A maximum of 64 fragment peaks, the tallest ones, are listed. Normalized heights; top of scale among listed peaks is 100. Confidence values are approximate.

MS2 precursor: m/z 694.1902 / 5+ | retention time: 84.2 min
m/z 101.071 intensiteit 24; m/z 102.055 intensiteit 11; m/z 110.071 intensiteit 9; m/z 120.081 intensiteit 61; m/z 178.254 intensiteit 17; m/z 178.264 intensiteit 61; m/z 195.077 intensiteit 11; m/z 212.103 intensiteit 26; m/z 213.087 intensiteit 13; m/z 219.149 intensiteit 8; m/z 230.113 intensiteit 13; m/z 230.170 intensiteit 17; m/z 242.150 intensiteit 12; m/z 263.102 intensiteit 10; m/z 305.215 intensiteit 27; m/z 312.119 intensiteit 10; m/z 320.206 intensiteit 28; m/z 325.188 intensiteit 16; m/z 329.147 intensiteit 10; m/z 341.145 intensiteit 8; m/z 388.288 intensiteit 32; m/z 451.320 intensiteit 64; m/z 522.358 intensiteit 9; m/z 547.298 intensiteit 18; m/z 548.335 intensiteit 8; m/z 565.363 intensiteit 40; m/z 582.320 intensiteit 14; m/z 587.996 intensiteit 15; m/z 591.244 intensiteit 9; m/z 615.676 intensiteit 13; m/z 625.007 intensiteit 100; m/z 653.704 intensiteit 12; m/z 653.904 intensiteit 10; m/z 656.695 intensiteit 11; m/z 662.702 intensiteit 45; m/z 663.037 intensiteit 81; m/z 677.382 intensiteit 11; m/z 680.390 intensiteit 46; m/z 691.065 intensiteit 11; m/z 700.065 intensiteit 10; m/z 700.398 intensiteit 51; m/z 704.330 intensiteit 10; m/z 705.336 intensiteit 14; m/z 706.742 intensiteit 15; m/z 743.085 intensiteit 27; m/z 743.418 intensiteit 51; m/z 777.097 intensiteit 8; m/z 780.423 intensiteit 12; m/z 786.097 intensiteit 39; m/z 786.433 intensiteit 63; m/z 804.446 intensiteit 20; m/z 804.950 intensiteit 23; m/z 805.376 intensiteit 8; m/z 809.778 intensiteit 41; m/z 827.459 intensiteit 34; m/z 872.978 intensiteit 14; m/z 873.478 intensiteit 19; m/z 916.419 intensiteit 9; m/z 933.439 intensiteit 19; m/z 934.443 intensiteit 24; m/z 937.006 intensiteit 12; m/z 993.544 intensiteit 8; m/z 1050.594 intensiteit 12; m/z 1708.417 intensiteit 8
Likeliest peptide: [+304.2071]-NNIDK[+304.2071]LEGDHQLIQEALVFDNK[+304.2071] selected as M+1
Estimated probability: 98%
PTMs: a TMTpro tag on the N-terminus, a TMTpro tag on K5 and a TMTpro tag on K22 | Elemental formula: C135[13C]21H252N34[15N]6O47 | Matched intensity: 65% | Bonds covered: 13 of 21 | Taxon: Mus musculus | Precursor neutral mass: 3465.915 Da (M+1 peak)
Assignments: 625.01 = b11+++; 663.04 = b12+++ iso1; 451.32 = y1; 786.43 = b15+++ iso1; 120.08 = imm(F); 743.42 = b14+++ iso1; 700.40 = b13+++; 680.39 = y3; 662.70 = b12+++; 809.78 = b16+++; 565.36 = y2; 786.10 = b15+++; 827.46 = y4; 305.22 = whole tag; 743.09 = b14+++; 101.07 = imm(Q); 804.95 = b9++ iso1; 804.45 = b9++; 873.48 = b10++ iso1; 872.98 = b10++; 582.32 = b10+++; 937.01 = b11++; 242.15 = int. QL; 102.06 = imm(E); 653.90 = b6++; 329.15 = int. QEA; 263.10 = int. FD; 110.07 = imm(H); 548.34 = y2-NH3; 993.54 = b12++

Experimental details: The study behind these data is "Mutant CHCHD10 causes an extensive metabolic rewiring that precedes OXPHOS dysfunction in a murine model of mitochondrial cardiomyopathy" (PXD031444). The specimen is from Mus musculus. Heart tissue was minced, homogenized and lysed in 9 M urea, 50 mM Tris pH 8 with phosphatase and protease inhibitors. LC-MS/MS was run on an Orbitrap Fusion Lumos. Digestion: trypsin. MS instrument: Orbitrap Fusion Lumos | fragmentation: HCD.